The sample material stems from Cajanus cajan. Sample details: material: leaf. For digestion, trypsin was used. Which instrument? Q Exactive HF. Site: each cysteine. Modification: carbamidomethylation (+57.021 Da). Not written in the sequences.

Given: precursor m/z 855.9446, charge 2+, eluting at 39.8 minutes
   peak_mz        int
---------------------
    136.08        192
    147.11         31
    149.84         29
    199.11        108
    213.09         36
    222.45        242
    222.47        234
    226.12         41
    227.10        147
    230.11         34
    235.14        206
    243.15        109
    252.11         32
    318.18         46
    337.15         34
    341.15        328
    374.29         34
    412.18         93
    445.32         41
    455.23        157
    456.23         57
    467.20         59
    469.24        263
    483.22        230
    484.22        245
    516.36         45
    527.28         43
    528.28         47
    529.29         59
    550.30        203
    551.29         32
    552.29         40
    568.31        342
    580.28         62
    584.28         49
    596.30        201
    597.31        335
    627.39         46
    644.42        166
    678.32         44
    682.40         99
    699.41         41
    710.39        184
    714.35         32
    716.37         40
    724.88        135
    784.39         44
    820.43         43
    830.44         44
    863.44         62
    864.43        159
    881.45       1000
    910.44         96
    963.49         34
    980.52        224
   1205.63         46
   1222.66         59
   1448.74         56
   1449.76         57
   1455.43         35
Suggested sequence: VYPENKVPSLEHNGK
Est. probability: 0.99
Next best: nothing close
Error: +0.6 ppm; Share of listed intensity explained: 50%; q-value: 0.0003; Residues the ladder does not order: V1-Y2, P3-E4, N5-K6, S9-L10, N13-G14
Annotated peaks: Y immonium 136.08, y1 147.11, a2 235.14, y3 318.18, int(PEN) 341.15, y4 455.23, int(PENK) 469.24, int(PENKV) 568.31, y5 584.28, int(PSLEHN) 678.32, b6-17 714.35, y13-17^2+ 716.37, y13^2+ 724.88, y7 784.39, b7 830.44, y8-18 863.44, y8-17 864.43, y8 881.45, y9-17 963.49, y9 980.52, y11-17 1205.63, y11 1222.66, y13 1448.74, y13 M+1 1449.76